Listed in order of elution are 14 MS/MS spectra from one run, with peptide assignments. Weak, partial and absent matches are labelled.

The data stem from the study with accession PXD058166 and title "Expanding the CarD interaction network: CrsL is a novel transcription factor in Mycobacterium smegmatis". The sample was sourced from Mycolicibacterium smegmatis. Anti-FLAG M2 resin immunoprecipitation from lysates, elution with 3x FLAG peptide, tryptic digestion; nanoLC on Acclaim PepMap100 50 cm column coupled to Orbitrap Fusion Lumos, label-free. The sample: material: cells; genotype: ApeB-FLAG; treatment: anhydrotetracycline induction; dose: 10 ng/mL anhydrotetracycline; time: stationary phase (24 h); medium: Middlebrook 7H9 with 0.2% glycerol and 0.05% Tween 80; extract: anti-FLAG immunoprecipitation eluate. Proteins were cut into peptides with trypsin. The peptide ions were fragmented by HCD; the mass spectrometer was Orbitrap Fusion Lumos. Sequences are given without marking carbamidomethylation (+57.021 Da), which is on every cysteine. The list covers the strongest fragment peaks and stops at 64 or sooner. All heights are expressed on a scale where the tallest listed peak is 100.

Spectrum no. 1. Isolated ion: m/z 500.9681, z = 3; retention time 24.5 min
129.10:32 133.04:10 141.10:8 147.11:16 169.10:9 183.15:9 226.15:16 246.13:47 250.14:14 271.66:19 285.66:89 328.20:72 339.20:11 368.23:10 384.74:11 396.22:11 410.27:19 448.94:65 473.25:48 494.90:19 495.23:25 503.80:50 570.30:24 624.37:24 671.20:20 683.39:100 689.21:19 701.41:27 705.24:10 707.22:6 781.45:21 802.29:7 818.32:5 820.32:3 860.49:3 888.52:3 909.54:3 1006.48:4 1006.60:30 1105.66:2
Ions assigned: y1 +K at 147.11, y8 at 781.45, y9 +K at 909.54, y10 +P at 1006.60, y10++ at 503.80, y11 +V at 1105.66, y13++ +AA at 624.37, y14+++ +P at 448.94, y15++ +G at 701.41, b5 at 396.22, a2 at 129.10, a3 at 226.15, a5 at 368.23, int LPQ at 339.20
Possible identities:
#1 VGPAAVPKGPLPQAAK: 0.90

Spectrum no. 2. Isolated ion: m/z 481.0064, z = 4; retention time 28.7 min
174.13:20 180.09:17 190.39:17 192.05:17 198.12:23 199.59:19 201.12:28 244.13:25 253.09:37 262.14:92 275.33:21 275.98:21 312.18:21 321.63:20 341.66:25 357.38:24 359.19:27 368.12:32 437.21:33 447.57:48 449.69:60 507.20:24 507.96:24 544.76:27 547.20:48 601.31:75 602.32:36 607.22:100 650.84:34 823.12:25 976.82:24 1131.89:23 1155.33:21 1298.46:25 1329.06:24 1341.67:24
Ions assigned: y2 +HR at 312.18, y9++ at 544.76, y10++ +I at 601.31, y11++ +V at 650.84, b4 at 437.21
Possible identities:
#1 IGHEIAVIDRDATAFHR: 0.90

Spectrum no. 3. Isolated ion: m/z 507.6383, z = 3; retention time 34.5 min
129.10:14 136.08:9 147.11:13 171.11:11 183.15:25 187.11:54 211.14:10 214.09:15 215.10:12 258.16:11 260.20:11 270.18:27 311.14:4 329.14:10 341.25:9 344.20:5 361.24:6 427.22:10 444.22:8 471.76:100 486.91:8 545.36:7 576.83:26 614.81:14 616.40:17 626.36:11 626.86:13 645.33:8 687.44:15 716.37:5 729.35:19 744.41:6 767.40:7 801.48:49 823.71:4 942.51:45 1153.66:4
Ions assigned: y6 at 744.41, y8 +PT at 942.51, y8++ at 471.76, y10++ +PI at 576.83, y11++ +V at 626.36, b2 +LG at 171.11, b3 +V at 270.18, y11++ M+1 at 626.86
Possible identities:
#1 LGVVPIPTNKPMVR: 0.90

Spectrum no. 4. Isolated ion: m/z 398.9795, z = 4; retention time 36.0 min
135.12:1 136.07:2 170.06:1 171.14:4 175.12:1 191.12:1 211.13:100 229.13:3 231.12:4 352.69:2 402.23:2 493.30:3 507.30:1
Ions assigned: y1 +R at 175.12, b5++ at 352.69, b6++ +V at 402.23, b8++ +PL at 507.30, immonium Y at 136.07
Possible identities:
#1 YRIDRVPLYELR: 0.90

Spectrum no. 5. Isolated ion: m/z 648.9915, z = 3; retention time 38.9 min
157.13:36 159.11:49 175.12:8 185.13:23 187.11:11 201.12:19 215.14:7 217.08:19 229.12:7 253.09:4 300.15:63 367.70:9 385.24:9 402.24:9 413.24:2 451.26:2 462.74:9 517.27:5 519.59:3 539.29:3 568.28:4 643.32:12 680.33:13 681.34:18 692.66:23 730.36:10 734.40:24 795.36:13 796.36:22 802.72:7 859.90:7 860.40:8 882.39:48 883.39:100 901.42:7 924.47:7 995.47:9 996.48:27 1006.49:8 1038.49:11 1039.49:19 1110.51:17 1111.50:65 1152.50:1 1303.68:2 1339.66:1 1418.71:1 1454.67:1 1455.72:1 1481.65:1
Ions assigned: y1 +R at 175.12, y3 +YL at 451.26, y5 +PW at 734.40, y5++ at 367.70, y9++ at 539.29, y11 +PE at 1303.68, y12 +D at 1418.71, y14+++ +FH at 568.28, a2 at 215.14, prec-NH3+++ at 643.32
Possible identities:
#1 EIFHDPESAGKPWYLR: 0.90
Apparently also in the isolation window: ALDISDYDQVR (2+, m/z 647.82): b2 at 185.13, b3 at 300.15, y3 at 402.24, b4 at 413.24, y4 at 517.27, y5 at 680.33, y6 at 795.36, y7 at 882.39, y8 at 995.47, y9 at 1110.51

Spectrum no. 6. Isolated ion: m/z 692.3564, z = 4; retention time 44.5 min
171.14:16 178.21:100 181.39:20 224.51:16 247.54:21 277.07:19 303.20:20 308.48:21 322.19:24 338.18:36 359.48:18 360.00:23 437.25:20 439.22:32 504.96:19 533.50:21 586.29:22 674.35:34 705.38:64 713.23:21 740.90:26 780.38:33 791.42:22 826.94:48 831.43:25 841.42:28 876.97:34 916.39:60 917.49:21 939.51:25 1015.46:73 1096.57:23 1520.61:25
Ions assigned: y2 +FR at 322.19, y8 at 939.51, y13++ at 705.38, y14++ +A at 740.90, y15++ +T at 791.42, y16++ +A at 826.94, b8 at 916.39, b9 +V at 1015.46, y6-H2O++ at 338.18, y18-NH3++ at 917.49
Possible identities:
#1 MVNRNDDAVVATAVNGTVVFGKGEFR: 0.90

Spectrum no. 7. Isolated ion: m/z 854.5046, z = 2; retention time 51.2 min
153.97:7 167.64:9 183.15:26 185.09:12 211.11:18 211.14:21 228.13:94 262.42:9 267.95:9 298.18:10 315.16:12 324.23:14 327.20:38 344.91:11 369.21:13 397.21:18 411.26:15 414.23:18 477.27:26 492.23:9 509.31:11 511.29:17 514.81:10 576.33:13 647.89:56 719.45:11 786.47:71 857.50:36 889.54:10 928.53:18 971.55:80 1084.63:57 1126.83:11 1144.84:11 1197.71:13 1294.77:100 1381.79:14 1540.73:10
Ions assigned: y5 at 477.27, y6 +V at 576.33, y8 +PL at 786.47, y9 +A at 857.50, y10 +N at 971.55, y11 +I at 1084.63, y12 +I at 1197.71, y13 +P at 1294.77, y13++ at 647.89, y14 +S at 1381.79, b2 +IN at 228.13, b3 +V at 327.20, b4 +S at 414.23, b5 +P at 511.29, b2-NH3 at 211.11, b4-NH3 at 397.21, b7-H2O at 719.45, int PI-CO at 183.15, int SP at 185.09, int PI at 211.14, int SPI at 298.18, int PII at 324.23, int SPII at 411.26, int PIINA at 509.31
Possible identities:
#1 INVSPIINAPLVTTGAK: 0.99

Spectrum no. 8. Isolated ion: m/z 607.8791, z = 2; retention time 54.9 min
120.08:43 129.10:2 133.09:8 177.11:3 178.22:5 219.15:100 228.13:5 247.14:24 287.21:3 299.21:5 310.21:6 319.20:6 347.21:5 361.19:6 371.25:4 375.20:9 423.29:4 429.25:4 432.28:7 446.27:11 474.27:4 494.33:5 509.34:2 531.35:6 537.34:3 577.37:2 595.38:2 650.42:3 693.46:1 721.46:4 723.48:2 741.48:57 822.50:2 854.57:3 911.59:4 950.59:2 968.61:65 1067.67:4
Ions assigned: y3 +ATK at 319.20, y4 +L at 432.28, y5 +V at 531.35, y7 +PI at 741.48, y7++ at 371.25, y8 +L at 854.57, y9 +G at 911.59, y10 +G at 968.61, y11 +V at 1067.67, b2 +FV at 247.14, b4 +GG at 361.19, b5 +L at 474.27, y1-H2O at 129.10, y7-H2O at 723.48, y10-H2O at 950.59, a2 at 219.15, a5 at 446.27, int GGL at 228.13, int PIV at 310.21, int LPIV at 423.29, int PIVLA at 494.33, int PIVLAT at 595.38, immonium F at 120.08
Possible identities:
#1 FVGGLPIVLATK: 0.99

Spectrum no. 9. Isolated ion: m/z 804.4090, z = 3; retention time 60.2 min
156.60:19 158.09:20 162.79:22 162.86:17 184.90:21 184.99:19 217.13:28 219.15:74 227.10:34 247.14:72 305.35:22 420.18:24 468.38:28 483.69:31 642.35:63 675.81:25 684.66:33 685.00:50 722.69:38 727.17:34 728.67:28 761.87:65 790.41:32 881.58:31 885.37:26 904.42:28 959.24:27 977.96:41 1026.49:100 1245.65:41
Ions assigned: y8 at 885.37, y14++ at 761.87, y17++ +GLD at 904.42, y18++ +F at 977.96, y19++ +P at 1026.49, y19+++ at 684.66, b2 +VF at 247.14, a2 at 219.15, y19+++ M+1 at 685.00
Possible identities:
#1 VFLPFGLDPSRTPVMGSYGENK: 0.90

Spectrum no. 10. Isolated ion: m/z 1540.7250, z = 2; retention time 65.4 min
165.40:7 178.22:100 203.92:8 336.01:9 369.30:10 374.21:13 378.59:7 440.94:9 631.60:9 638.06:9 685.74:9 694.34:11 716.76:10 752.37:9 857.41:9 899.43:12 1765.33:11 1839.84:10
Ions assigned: y3 +AQR at 374.21, y6 +TNY at 752.37, b10 at 899.43
Possible identities:
#1 ALESGLAAGECAIAALQNGGPDDFTNYAQR: 0.60

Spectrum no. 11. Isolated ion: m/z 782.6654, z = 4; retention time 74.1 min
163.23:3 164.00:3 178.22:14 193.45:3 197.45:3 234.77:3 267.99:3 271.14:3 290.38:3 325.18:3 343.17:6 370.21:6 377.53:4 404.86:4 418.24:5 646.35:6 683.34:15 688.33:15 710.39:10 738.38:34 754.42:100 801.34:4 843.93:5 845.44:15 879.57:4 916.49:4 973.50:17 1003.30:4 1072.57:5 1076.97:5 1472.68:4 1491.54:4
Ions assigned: y4 at 418.24, y6 +LD at 646.35, y9 +GAA at 845.44, y10 +A at 916.49, y11 +G at 973.50, y12 +V at 1072.57, b13++ at 688.33, b16++ +VLV at 843.93, int VGGG at 271.14
Possible identities:
#1 AAALDRLASDEFDVLVVGGGVVGAGAALDAATR: 0.90

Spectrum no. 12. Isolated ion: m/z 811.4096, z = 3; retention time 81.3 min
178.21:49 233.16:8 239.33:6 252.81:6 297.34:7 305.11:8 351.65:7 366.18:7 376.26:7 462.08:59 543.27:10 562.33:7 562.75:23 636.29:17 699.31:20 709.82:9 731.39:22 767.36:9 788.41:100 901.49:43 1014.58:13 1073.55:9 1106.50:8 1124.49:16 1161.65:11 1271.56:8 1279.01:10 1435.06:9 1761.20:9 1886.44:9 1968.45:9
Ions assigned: y7 at 731.39, y8 +G at 788.41, y9 +I at 901.49, y10 +L at 1014.58, y11 +F at 1161.65, b6 at 699.31, b10 at 1124.49, b10++ at 562.75, b11 +F at 1271.56, b11++ at 636.29, b12++ +F at 709.82, y5-H2O at 543.27, int AFF at 366.18
Possible identities:
#1 GEFDHLPEQAFFLIGGLDDLAK: 0.90

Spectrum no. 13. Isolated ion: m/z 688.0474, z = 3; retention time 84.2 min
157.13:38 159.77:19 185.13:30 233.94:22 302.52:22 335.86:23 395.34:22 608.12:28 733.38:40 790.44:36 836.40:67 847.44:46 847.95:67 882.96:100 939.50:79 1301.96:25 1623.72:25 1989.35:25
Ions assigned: y12++ at 733.38, y14++ +DL at 847.44, y15++ +A at 882.96, y16++ +L at 939.50, b2 +AL at 185.13, a2 at 157.13, y14++ M+1 at 847.95
Possible identities:
#1 ALLADLVCVVVFCTIGRR: 0.60

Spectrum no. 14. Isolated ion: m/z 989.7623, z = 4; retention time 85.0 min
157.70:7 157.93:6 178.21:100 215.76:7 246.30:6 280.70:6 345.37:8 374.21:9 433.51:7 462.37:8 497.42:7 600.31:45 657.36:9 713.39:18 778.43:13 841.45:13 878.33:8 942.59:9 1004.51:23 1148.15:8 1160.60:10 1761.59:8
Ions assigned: y3 +AQR at 374.21, y5 +PE at 600.31, y6 +L at 713.39, y7 +Q at 841.45, y8 +Y at 1004.51, y10 +GV at 1160.60
Possible identities:
#1 ISIGGQTFPLPSPFLVMATQNPIEQEGVYQLPEAQR: 0.60